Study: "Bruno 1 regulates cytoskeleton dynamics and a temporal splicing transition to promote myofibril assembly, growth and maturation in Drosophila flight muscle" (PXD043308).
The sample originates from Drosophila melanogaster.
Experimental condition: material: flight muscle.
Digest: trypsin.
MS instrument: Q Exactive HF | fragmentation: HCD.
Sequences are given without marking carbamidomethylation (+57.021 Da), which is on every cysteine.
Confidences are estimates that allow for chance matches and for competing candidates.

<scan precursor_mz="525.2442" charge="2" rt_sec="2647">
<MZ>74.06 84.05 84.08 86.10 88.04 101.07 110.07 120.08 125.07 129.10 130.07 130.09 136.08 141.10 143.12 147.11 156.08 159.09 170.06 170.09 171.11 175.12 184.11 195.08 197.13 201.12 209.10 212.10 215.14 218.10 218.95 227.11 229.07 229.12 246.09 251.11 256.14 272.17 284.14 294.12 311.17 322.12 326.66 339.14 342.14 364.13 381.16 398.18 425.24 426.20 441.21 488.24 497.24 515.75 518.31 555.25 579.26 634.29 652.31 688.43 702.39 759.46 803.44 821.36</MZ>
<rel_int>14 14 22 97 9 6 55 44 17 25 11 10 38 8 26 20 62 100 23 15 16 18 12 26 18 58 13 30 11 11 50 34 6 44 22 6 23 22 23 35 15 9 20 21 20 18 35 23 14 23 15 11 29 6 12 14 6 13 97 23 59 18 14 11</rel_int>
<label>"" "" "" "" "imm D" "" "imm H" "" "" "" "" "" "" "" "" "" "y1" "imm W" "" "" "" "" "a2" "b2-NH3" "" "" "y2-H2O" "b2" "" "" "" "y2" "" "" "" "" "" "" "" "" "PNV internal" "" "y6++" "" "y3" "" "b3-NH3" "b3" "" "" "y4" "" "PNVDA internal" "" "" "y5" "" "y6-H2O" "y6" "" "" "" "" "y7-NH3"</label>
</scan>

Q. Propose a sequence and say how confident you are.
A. NPWPNVDAH
Posterior probability: 0.99

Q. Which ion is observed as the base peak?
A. m/z 159.09: imm W, the immonium ion of tryptophan.

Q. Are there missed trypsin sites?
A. No, none.

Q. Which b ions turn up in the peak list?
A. b2 and b3.

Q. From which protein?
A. Probable citrate synthase, mitochondrial (Cs1, Q9W401), residues 397 to 405; number of other genes with the same peptide: 1.